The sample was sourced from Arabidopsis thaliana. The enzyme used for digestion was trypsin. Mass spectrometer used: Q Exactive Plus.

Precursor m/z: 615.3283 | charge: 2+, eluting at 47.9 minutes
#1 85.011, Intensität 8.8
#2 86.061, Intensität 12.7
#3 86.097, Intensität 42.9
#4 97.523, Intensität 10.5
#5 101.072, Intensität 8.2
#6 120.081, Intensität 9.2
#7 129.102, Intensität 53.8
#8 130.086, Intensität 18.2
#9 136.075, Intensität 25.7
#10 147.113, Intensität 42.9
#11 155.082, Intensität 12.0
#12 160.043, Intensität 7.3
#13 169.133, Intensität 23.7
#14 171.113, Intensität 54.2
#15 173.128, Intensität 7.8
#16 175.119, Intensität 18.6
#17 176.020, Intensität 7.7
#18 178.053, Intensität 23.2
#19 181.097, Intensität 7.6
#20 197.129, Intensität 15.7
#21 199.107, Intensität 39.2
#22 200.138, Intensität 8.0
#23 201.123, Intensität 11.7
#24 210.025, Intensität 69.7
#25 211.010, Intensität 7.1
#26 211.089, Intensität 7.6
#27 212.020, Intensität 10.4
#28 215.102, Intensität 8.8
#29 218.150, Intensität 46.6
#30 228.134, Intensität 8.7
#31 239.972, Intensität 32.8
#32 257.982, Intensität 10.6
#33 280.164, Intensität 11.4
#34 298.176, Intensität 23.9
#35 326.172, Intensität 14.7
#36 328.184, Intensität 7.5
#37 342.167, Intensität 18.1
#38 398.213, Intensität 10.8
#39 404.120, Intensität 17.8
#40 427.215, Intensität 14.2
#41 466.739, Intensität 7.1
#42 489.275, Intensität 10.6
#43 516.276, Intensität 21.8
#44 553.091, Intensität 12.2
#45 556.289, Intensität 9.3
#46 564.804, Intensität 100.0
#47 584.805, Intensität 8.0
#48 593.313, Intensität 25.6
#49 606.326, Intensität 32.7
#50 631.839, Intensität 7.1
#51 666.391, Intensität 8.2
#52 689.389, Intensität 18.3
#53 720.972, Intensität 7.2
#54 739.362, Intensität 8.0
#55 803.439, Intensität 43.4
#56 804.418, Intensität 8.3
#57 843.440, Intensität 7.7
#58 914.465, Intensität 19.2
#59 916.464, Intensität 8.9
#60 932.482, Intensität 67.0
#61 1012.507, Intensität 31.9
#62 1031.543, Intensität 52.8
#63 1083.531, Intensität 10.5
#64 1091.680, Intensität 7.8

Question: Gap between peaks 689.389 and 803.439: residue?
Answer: The peaks are 114.050 apart, matching asparagine (N) with residue mass 114.043.

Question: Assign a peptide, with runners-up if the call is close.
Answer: TPVENSLRDAK (high, 99%)

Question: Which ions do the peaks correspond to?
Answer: {"147.113": "y1", "218.150": "y2", "489.275": "y4", "689.389": "y6", "803.439": "y7", "932.482": "y8", "466.739": "y8++", "1031.543": "y9", "516.276": "y9++", "564.804": "y10++", "199.107": "b2", "298.176": "b3", "427.215": "b4", "1012.507": "b9", "1083.531": "b10", "129.102": "y1-H2O", "130.086": "y1-NH3", "200.138": "y2-H2O", "201.123": "y2-NH3", "914.465": "y8-H2O", "556.289": "y10-NH3++", "181.097": "b2-H2O", "280.164": "b3-H2O", "171.113": "a2", "606.326": "p-H2O++", "169.133": "int. PV-CO", "197.129": "int. PV", "326.172": "int. PVE", "86.097": "immonium L/I"}

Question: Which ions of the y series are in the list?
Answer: y1, y2, y4, y6, y7, y8, y9 and y10.

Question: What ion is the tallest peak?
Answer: m/z 564.804, ion y10++, the last 10 residues (PVENSLRDAK), charge 2+.

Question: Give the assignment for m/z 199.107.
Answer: The identity of the m/z 199.107 peak is b2: the first 2 residues (TP), charge 1+.